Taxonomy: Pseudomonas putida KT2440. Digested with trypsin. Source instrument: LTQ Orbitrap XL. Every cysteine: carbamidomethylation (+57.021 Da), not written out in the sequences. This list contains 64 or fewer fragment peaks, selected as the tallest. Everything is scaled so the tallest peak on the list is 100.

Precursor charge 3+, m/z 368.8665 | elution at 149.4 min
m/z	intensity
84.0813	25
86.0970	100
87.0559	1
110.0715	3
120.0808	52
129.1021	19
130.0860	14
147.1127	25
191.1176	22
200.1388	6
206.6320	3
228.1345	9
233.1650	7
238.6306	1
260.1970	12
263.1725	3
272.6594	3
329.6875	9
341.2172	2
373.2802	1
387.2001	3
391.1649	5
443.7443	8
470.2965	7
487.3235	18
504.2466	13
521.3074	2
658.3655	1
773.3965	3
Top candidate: AFLDHFNLK, very strong, 99%
Molecular formula: C53H77N13O13
Mass error: +1.2 ppm
Explained intensity: 83%
Cleavages seen: 6 of 8
Protein: Segregation and condensation protein B (PP_4497, Q88EG7)
Organism: Pseudomonas putida
Observed mass: 1103.578 Da
Order not shown by the fragments: A1-F2, F6-N7
Peak assignments: 147.1127 (y1); 260.1970 (y2); 521.3074 (y4); 658.3655 (y5); 329.6875 (y5++); 773.3965 (y6); 387.2001 (y6++); 443.7443 (y7++); 129.1021 (y1-H2O); 130.0860 (y1-NH3); 191.1176 (a2); 200.1388 (int. NL-CO); 228.1345 (int. NL); 84.0813 (imm K-NH3); 86.0970 (imm L/I); 87.0559 (imm N); 110.0715 (imm H); 120.0808 (imm F)